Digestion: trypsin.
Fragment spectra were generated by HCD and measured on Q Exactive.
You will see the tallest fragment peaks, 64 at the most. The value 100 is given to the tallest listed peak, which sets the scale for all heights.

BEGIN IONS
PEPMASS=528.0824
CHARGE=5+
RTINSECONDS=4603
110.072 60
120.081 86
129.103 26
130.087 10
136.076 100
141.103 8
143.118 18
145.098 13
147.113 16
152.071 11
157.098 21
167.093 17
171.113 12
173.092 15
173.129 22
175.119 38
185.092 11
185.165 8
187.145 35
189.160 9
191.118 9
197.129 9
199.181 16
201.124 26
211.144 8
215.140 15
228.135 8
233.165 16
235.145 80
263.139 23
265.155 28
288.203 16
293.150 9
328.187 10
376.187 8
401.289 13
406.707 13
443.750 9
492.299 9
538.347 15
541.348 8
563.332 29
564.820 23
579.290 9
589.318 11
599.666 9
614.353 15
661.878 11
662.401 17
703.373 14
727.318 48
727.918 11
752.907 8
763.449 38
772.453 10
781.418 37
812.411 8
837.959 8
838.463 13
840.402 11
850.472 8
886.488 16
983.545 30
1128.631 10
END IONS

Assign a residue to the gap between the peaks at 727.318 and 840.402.
The observed gap, 113.084, agrees with the residue mass of leucine or isoleucine (L/I), 113.084.

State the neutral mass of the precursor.
The calculation (m/z − 1.00728) × 5 returns 2635.376 Da.

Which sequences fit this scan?
AFAHDAGGLPSGTGGLVK(+114.04)NSFHLLR
Confidence: almost certain, 99%
Close rivals: nothing close

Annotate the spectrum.
y1	175.119
y2	288.203
y3	401.289
y4	538.347
y6	772.453
y7	886.488
y7++	443.750
y8	1128.631
y8++	564.820
y9++	614.353
y12++	727.918
y15++	850.472
y16+++	599.666
b8	727.318
b9	840.402
a2	191.118
a9	812.411
internal GGL	228.135
imm H	110.072
imm F	120.081